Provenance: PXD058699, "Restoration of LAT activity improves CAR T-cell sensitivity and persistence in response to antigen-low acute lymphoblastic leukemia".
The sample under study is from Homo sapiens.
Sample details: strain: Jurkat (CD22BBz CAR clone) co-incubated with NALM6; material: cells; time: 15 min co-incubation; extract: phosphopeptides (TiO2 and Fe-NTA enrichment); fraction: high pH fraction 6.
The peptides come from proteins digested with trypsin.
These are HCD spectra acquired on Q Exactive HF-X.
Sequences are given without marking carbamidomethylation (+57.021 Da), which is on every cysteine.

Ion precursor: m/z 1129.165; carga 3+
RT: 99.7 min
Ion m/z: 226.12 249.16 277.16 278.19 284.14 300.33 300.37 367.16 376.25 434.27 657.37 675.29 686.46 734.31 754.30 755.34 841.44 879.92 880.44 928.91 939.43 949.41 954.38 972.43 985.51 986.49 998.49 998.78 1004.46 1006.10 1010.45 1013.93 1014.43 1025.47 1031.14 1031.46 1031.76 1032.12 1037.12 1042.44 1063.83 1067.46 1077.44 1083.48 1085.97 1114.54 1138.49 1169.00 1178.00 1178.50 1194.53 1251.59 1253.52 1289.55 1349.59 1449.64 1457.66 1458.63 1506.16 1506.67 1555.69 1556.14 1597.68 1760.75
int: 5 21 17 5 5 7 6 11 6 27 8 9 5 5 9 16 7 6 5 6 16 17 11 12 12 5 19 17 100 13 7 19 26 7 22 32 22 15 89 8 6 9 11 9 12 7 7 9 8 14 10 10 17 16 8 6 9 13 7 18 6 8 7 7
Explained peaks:
434.27 → y3 +PWK(+4)
755.34 → y6 +PGS(ph)
939.43 → y8 +PS
1083.48 → y10 +GS
1349.59 → y12 +HE
675.29 → y12 2+
928.91 → y17 2+
1037.12 → y29 3+
277.16 → b2 +LY
1760.75 → b17
657.37 → y6-H3PO4
841.44 → y8-H3PO4
985.51 → y10-H3PO4
1114.54 → y11-H3PO4
1251.59 → y12-H3PO4
879.92 → y17-H3PO4 2+
1457.66 → y28-H3PO4 2+
1506.16 → y29-H3PO4 2+
249.16 → a2
367.16 → int(PPGD)
1506.67 → y29-H3PO4 2+ 13C
Plausible peptides:
#1 LYPPGDEEEAELADSSGLYHEGSPSPGS(ph)PWK(+4), 90%
Elemental formula: C146H206[2H]4N35O56P
Protein's organism: Homo sapiens
Neutral mass: 3384.473 Da